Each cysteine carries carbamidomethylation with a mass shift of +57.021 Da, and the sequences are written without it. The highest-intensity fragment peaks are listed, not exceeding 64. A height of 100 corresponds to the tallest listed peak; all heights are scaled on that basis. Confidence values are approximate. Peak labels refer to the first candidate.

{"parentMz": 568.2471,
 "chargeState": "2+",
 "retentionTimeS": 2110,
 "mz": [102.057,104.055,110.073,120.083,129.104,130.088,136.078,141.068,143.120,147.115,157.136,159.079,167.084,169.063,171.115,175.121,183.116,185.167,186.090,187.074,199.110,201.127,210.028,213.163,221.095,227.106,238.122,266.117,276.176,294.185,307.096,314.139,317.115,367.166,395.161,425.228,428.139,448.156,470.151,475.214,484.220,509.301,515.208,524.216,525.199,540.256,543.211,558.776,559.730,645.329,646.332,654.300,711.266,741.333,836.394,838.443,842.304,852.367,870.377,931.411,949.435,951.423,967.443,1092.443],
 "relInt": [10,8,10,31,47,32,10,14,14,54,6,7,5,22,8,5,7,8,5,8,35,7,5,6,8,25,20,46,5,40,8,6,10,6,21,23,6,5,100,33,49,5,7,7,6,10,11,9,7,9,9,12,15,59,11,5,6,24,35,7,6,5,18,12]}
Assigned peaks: 147.12: y1 +K, 294.19: y2 +F, 425.23: y3 +M, 540.26: y4 +D, 654.30: y5 +N, 741.33: y6 +S, 870.38: y7 +E, 484.22: y8(2+) +P, 169.06: b2 +AN[Ammonia-loss], 266.12: b3 +P, 395.16: b4 +E, 711.27: b7 +SND, 842.30: b8 +M, 129.10: y1-H2O, 130.09: y1-NH3, 276.18: y2-H2O, 852.37: y7-H2O, 475.21: y8-H2O(2+), 524.22: y9-NH3(2+), 141.07: a2, 238.12: a3, 367.17: a4, 559.73: precursor-NH3(2+), 199.11: internal PE-CO, 227.11: internal PE, 314.14: internal PES, 317.12: internal SND, 448.16: internal SNDM, 543.21: internal PESND, 102.06: immonium E, 104.06: immonium M, 120.08: immonium F
Potential peptides:
1. AN[Ammonia-loss]PESNDMFK (0.75)

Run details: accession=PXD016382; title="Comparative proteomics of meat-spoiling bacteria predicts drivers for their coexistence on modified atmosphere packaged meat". Sample conditions: material: bacterial cells; medium: meat simulation medium; time: exponential growth phase. Proteins were cut into peptides with trypsin. Instrument: Q Exactive HF-X, HCD.